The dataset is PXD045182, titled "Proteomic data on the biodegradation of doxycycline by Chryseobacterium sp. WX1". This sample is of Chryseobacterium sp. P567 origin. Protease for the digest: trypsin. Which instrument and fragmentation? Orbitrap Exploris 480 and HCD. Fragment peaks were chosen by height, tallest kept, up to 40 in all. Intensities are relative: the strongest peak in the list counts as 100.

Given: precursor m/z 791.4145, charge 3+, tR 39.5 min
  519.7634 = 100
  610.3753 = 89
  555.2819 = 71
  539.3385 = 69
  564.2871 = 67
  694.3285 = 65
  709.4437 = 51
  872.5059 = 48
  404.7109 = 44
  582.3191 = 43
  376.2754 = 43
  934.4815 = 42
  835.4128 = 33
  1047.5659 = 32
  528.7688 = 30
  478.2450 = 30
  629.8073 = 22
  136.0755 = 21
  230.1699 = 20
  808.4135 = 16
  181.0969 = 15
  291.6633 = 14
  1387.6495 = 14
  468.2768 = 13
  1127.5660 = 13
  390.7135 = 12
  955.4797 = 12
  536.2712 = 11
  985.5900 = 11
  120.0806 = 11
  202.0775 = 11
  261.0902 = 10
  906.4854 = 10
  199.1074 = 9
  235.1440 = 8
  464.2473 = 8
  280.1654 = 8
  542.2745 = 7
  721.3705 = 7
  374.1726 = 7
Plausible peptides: {"(tmt)-THNPEFTAMEIYVAYK(tmt)": "99%"}
Modified residues: a TMT 6/10/11-plex tag on the N-terminus and a TMT 6/10/11-plex tag on K16
Molecular formula: C104[13C]8H168N22[15N]2O30S
Calculated monoisotopic mass: 2371.2288 Da
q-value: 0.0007
Order not shown by the fragments: T1-H2, P4-E5
Fragment assignments: 120.0806 (Imm-F); 136.0755 (Imm-Y); 230.1699 (cleaved tag); 261.0902 (int. ME); 291.6633 (b3(2+)); 374.1726 (int. PEF); 376.2754 (y1); 404.7109 (b5(2+)); 468.2768 (b2); 478.2450 (b6(2+)); 519.7634 (b7-H2O(2+)); 528.7688 (b7(2+)); 539.3385 (y2); 555.2819 (b8-H2O(2+)); 564.2871 (b8(2+)); 582.3191 (b3); 610.3753 (y3); 629.8073 (b9(2+)); 694.3285 (b10(2+)); 709.4437 (y4); 808.4135 (b5); 872.5059 (y5); 955.4797 (b6); 985.5900 (y6); 1127.5660 (b8); 1387.6495 (b10)